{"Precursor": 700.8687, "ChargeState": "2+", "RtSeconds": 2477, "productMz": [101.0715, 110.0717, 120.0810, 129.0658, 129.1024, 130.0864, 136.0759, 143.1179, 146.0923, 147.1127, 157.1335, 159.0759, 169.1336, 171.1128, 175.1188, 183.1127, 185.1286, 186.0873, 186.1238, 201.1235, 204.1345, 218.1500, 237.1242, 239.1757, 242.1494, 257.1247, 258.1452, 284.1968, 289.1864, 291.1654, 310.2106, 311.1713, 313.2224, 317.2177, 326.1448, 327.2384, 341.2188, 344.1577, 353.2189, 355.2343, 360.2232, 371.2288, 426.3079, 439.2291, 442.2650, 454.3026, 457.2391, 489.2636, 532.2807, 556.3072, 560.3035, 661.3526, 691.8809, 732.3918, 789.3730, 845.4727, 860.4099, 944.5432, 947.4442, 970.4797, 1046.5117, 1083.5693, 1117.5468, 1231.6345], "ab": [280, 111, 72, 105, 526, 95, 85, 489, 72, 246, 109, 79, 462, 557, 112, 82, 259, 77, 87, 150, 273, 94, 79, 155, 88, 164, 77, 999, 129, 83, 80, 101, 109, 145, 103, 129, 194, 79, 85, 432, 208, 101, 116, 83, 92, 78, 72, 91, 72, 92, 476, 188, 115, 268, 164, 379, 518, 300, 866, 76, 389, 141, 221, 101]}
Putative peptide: GILAVSANDAEAAAK (highly likely, 90%)
Monoisotopic mass: 1399.7307 Da; Precursor error: -5.6 ppm; Bond coverage: 12 of 14; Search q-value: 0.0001; Source protein: Succinate--CoA ligase [ADP-forming] subunit beta (sucC, Q1D6I9); Residues: 22-36; Observed mass: 1399.723 Da
Marked peaks: 129.1024 -> y(1)-H2O | 130.0864 -> y(1)-NH3 | 143.1179 -> a(2) | 147.1127 -> y(1) | 157.1335 -> internal LA-CO | 159.0759 -> internal SA | 171.1128 -> b(2) | 185.1286 -> internal LA | 186.0873 -> internal AN | 201.1235 -> y(2)-NH3 | 218.1500 -> y(2) | 258.1452 -> internal AVS | 284.1968 -> b(3) | 289.1864 -> y(3) | 327.2384 -> a(4) | 355.2343 -> b(4) | 360.2232 -> y(4) | 371.2288 -> internal LAVS | 426.3079 -> a(5) | 454.3026 -> b(5) | 489.2636 -> y(5) | 560.3035 -> y(6) | 789.3730 -> y(8) | 860.4099 -> y(9) | 947.4442 -> y(10) | 1046.5117 -> y(11) | 1117.5468 -> y(12)

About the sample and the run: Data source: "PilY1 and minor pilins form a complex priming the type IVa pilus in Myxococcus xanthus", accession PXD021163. The sample originates from Myxococcus xanthus DK 1622. Experimental condition: strain: DK1622 derivative. Proteolysis: trypsin. Analysis was carried out on Q Exactive.